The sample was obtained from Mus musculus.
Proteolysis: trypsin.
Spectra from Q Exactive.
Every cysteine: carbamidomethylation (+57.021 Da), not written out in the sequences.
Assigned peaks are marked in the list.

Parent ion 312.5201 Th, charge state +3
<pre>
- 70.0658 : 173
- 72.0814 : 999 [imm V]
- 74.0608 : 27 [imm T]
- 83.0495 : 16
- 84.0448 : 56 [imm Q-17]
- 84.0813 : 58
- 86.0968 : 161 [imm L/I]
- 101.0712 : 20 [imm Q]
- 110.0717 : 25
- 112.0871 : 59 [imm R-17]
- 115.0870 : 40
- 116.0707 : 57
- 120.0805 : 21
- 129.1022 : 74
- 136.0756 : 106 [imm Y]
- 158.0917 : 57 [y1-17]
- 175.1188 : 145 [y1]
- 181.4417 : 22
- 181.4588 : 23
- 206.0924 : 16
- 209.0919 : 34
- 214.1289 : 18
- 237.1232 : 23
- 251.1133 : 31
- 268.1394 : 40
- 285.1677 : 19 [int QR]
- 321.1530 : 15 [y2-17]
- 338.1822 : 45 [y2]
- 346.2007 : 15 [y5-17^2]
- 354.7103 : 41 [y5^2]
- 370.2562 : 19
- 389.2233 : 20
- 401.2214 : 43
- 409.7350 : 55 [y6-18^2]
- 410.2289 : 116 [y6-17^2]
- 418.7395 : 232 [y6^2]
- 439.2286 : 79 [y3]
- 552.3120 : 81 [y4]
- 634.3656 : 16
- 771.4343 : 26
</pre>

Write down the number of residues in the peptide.
A total of 7 residues.

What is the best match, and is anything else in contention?
VQRLTYR
Confidence: 99%